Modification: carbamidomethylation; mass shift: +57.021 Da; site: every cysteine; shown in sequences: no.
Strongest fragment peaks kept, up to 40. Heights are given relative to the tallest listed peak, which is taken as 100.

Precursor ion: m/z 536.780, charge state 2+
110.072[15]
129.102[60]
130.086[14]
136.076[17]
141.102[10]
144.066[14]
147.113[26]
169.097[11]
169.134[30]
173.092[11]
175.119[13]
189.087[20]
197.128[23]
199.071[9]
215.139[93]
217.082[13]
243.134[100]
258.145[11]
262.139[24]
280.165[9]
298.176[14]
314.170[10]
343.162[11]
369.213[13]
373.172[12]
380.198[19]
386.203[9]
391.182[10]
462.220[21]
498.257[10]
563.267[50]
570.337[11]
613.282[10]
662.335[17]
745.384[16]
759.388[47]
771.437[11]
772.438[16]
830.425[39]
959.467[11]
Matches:
- IEAPVTAEDK (99%)
Elemental formula: C46H77N11O18
Share of listed intensity explained: 79%
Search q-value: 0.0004
Residues the ladder does not order: none
Peak annotations:
| m/z | ion |
|---|---|
| 147.113 | y1+ |
| 262.139 | y2+ |
| 391.182 | y3+ |
| 462.220 | y4+ |
| 563.267 | y5+ |
| 662.335 | y6+ |
| 759.388 | y7+ |
| 380.198 | y7++ |
| 830.425 | y8+ |
| 959.467 | y9+ |
| 243.134 | b2+ |
| 314.170 | b3+ |
| 129.102 | y1-H2O+ |
| 130.086 | y1-NH3+ |
| 373.172 | y3-H2O+ |
| 215.139 | a2+ |
| 141.102 | AP-CO internal |
| 169.097 | AP internal |
| 169.134 | PV-CO internal |
| 173.092 | TA internal |
| 197.128 | PV internal |
| 280.165 | PVT-H2O internal |
| 298.176 | PVT internal |
| 369.213 | APVT internal |
| 498.257 | PVTAE internal |
| 613.282 | PVTAED internal |

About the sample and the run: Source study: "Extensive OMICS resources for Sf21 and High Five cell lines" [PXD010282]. The study's record names Spodoptera frugiperda and Trichoplusia ni. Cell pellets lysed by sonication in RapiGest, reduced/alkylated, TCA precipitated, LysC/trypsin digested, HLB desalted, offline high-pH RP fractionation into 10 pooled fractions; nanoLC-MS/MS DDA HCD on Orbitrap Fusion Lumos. Sample details: strain: Sf21; material: cells; extract: tryptic peptides, high pH reversed-phase prefractionated; method: MaxQuant Andromeda peak list, HCD FTMS. Protein digestion was performed with trypsin. Charge deconvolution was applied to those fragments whose charge was readable.